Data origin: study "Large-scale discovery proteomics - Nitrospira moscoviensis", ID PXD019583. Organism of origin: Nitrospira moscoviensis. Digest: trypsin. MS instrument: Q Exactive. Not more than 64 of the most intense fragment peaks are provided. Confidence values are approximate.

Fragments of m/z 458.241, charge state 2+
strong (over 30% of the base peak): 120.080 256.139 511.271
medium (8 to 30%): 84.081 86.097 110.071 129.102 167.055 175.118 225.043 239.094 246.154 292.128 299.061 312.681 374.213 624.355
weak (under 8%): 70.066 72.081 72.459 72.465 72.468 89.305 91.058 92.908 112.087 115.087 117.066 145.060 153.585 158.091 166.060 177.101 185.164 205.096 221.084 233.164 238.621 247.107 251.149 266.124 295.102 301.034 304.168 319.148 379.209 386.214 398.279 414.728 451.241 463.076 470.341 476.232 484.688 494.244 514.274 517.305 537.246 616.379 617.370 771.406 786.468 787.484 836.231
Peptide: SGFLHQAR (99%)
Modifications: none; Elemental formula: C40H62N14O11; Protein: Corrinoid adenosyltransferase (yvqK, A0A0K2GBC6); Organism: Nitrospira moscoviensis; Precursor neutral mass: 914.467 Da; Cleavage: one end was not made by the enzyme; Order not fixed by the main ion series: none
Annotation: 120.08 imm F | 511.27 y4 | 256.14 y4(2+) | 374.21 y3 | 86.10 imm L/I | 292.13 b3 | 624.36 y5 | 110.07 imm H | 175.12 y1 | 312.68 y5(2+) | 246.15 y2 | 117.07 a2 | 251.15 internal LH | 145.06 b2 | 386.21 y6(2+) | 266.12 internal HQ | 494.24 y4-NH3 | 177.10 internal GF-CO | 112.09 imm R-NH3 | 414.73 y7(2+) | 205.10 internal GF | 379.21 internal LHQ | 304.17 y5-NH3(2+) | 158.09 y1-NH3